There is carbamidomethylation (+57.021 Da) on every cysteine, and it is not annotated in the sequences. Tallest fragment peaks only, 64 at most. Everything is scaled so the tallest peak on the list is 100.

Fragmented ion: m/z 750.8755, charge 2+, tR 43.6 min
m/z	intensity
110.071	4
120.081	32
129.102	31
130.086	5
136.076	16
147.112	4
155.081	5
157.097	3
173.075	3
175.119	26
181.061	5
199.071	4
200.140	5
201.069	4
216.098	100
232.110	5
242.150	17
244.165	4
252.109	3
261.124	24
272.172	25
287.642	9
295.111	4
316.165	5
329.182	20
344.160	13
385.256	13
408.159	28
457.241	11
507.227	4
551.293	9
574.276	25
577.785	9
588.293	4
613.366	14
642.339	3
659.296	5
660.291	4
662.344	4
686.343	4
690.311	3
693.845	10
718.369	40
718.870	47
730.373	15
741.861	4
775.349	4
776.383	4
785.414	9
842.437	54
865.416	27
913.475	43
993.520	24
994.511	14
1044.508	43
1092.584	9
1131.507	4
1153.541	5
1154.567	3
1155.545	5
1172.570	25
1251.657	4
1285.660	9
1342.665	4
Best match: SQIQMAGGDVELPR
ID confidence: secure, 99%
PTMs: none; Chemical formula: C62H105N19O22S; Calculated monoisotopic mass: 1499.7402 Da; Intensity explained: 47%; Bond coverage: 10 of 13; Order not shown by the fragments: S1-Q2, G8-D9, V10-E11
Interpreted peaks: y1+ (175.119) | b2-NH3+ (199.071) | b2+ (216.098) | int. QI (242.150) | y2+ (272.172) | b3+ (329.182) | y3+ (385.256) | b4+ (457.241) | y11-H2O++ (577.785) | y5+ (613.366) | y7+ (785.414) | y8+ (842.437) | y9+ (913.475) | y10+ (1044.508) | y11-H2O+ (1154.567) | y11-NH3+ (1155.545) | y11+ (1172.570) | y12+ (1285.660)

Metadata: Organism: Homo sapiens. Frag. method: HCD.